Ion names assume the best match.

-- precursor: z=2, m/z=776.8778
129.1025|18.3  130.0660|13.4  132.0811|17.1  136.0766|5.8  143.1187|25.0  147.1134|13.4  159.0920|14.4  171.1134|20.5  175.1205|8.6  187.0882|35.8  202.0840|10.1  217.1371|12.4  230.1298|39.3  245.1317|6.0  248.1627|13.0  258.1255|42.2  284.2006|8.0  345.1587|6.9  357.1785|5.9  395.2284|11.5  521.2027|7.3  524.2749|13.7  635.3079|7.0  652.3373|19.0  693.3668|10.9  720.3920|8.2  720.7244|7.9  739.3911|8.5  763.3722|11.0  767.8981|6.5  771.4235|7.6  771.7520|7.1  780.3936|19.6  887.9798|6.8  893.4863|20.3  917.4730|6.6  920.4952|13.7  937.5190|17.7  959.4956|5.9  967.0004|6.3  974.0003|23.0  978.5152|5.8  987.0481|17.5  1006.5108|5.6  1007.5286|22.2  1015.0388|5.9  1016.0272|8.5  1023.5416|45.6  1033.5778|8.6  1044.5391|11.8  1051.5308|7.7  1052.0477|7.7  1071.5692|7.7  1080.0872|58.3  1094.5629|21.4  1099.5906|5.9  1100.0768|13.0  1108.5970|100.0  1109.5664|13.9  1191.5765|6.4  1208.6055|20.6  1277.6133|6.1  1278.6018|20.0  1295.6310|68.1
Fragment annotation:
| m/z | ion |
|---|---|
| 1295.6310 | y11 |
| 258.1255 | b2 |
| 230.1298 | a2 |
| 1007.5286 | y8 |
| 1094.5629 | y9 |
| 1208.6055 | y10 |
| 893.4863 | y7 |
| 1278.6018 | y11-17 |
| 780.3936 | y6 |
| 652.3373 | y5 |
| 129.1025 | y1-18 |
| 159.0920 | immonium W |
| 524.2749 | y4 |
| 147.1134 | y1 |
| 248.1627 | y2 |
| 395.2284 | y3 |
| 763.3722 | y6-17 |
| 635.3079 | y5-17 |
| 345.1587 | b3 |
| 1191.5765 | y10-17 |
| 1277.6133 | y11-18 |
Candidate peptides:
- AWSNSNLQQEFTK: near certain, 99%
PTMs: none | Precursor error: +6.0 ppm | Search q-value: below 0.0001 | Neutral mass: 1551.741 Da | Order not shown by the fragments: A1-W2

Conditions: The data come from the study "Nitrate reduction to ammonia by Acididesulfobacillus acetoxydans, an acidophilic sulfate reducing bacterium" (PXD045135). In terms of species, the sample is from Acididesulfobacillus acetoxydans. The sample: strain: DSM 29876; material: cells; medium: anoxic basal medium with glycerol and yeast extract; time: mid-exponential phase; treatment: sulfate as electron acceptor (20 mM sulfate). Digestion of the proteins employed trypsin. Fragmentation was carried out by HCD, with Orbitrap Exploris 480 as the instrument.